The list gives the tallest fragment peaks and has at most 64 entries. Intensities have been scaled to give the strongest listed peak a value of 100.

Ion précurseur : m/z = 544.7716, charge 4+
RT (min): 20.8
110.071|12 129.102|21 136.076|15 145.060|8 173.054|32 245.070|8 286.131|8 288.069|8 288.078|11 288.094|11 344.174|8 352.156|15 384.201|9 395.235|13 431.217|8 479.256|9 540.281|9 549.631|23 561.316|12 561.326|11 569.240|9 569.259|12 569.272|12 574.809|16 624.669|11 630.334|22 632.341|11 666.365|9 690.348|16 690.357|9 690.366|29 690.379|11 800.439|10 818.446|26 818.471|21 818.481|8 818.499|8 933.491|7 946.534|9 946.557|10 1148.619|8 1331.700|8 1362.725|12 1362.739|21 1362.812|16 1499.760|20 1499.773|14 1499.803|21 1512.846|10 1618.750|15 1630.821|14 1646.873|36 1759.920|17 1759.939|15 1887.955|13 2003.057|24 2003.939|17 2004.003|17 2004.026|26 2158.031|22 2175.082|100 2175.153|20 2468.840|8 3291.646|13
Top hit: DGDEIFHVDMAKKETVWR
Certainty: very strong, 99%
Not ruled out: none
Elemental formula: C96H146N26O30S
Monoisotopic mass: 2175.0419 Da
Precursor mass error: +7.1 ppm
Bond coverage: 12 of 17
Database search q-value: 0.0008
From protein: HLA class II histocompatibility antigen, DR alpha chain (HLA-DRA, P01903)
Location: 52-69
Species: Homo sapiens
Neutral mass: 2175.057 Da
Annotated peaks:
  561.32 y4
  690.36 y5
  818.45 y6
  946.56 y7
  1148.62 y9
  574.81 y9^2
  632.34 y10^2
  1362.73 y11
  1499.77 y12
  1646.87 y13
  549.63 y13^3
  1759.94 y14
  630.33 y15^3
  2004.00 y16
  173.05 b2
  288.08 b3
  344.17 y2-NH3
  800.44 y6-H2O
  145.06 a2
  540.28 prec-H2O^4
  384.20 int(FHV)
  110.07 immonium H

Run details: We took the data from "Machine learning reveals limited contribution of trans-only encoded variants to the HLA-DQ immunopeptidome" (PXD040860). In terms of species, the sample is from Homo sapiens. Conditions of this sample: run type: fraction series; strain: IHW09031; material: HLA-homozygous B lymphoblastoid cells; medium: RPMI with 15% fetal bovine serum and sodium pyruvate; extract: HLA-DQ-bound peptides (SPVL3 antibody affinity eluate); fraction: RP-HPLC fraction 21. These are peptides measured without any protease digest. Data acquired on TripleTOF 5600.